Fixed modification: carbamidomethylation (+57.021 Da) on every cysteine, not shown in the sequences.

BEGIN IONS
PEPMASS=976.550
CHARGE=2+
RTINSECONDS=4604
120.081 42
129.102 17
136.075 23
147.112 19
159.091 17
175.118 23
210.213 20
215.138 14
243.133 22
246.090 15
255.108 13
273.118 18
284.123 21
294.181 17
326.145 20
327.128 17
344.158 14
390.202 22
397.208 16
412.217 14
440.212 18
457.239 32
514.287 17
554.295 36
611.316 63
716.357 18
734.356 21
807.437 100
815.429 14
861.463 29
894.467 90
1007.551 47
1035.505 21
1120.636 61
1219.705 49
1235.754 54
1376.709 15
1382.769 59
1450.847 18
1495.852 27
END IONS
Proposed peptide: ANSALLYVILSPVGPYFK
How sure: 99%
Formula: C95H146N20O24
Backbone bonds with an ion: 14 of 17
Neutral mass: 1951.085 Da
Order not shown by the fragments: A1-S3, P12-V13
Matched peaks: [(120.081, "immonium F"), (129.102, "y1-H2O+"), (136.075, "immonium Y"), (147.112, "y1+"), (255.108, "b3-H2O+"), (273.118, "b3+"), (294.181, "y2+"), (326.145, "b4-H2O+"), (327.128, "b4-NH3+"), (344.158, "b4+"), (440.212, "b5-NH3+"), (457.239, "b5+"), (554.295, "y4+"), (611.316, "y5+"), (716.357, "b7-NH3+"), (807.437, "y7+"), (815.429, "b8-NH3+"), (894.467, "y8+"), (1007.551, "y9+"), (1120.636, "y10+"), (1219.705, "y11+"), (1382.769, "y12+"), (1495.852, "b15+")]

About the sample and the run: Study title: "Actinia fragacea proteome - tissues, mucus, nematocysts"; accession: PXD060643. The sample comes from Actinia fragacea. enzyme=trypsin. The instrument was Q Exactive HF.